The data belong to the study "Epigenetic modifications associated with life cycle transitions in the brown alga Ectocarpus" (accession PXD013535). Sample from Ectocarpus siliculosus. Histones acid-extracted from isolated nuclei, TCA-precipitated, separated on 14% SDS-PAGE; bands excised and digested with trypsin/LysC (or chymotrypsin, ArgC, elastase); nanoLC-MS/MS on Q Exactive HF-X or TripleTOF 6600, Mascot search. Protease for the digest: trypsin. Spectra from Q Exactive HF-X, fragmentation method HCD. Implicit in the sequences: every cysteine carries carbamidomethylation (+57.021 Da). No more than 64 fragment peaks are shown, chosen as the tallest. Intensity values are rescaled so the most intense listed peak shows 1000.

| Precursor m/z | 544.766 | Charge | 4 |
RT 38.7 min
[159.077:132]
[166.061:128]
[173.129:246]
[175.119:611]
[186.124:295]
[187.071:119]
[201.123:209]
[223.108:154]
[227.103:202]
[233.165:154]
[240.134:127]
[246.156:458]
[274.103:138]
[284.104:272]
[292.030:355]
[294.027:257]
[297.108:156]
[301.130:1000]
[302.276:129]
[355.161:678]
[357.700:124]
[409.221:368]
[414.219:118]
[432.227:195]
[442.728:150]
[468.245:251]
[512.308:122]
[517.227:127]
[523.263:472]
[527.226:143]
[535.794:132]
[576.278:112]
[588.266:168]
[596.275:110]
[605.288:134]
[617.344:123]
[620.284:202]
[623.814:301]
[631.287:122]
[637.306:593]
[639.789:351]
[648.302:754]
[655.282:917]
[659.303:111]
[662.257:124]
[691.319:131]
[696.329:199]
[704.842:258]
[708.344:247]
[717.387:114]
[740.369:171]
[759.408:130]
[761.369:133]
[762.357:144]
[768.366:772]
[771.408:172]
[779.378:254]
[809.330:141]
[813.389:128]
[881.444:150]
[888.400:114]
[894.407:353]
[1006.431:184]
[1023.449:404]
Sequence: YHPEQIISGKEDAANNYAR
Reliability: near certain, 99%
Cleavages seen: 15 of 18 | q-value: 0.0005 | Protein's organism: Ectocarpus siliculosus | Specificity: one end was not made by the enzyme | Residues the ladder does not order: Y1-H2, P3-E4, S8-G9
Ions assigned: 301.130 [b2]; 655.282 [b5]; 768.366 [b6]; 648.302 [y12 2+]; 355.161 [int(PEQ)]; 175.119 [y1]; 637.306 [y5]; 523.263 [y4]; 246.156 [y2]; 1023.449 [y9]; 409.221 [y3]; 894.407 [y8]; 639.789 [y12-NH3 2+]; 186.124 [int(GK)]; 704.842 [y13 2+]; 779.378 [y7]; 468.245 [int(PEQI)]; 708.344 [y6]; 173.129 [int(IS-CO)]; 201.123 [int(IS)]; 620.284 [y5-NH3]; 227.103 [int(PE)]; 696.329 [y13-NH3 2+]; 432.227 [b7-H2O 2+]; 1006.431 [y9-NH3]; 740.369 [a6]; 881.444 [b7]; 762.357 [y7-NH3]; 527.226 [b4]; 761.369 [b14-H2O 2+]; 159.077 [int(DA-CO)]; 691.319 [y6-NH3]; 187.071 [int(DA)]; 576.278 [y10 2+]; 596.275 [y11-NH3 2+]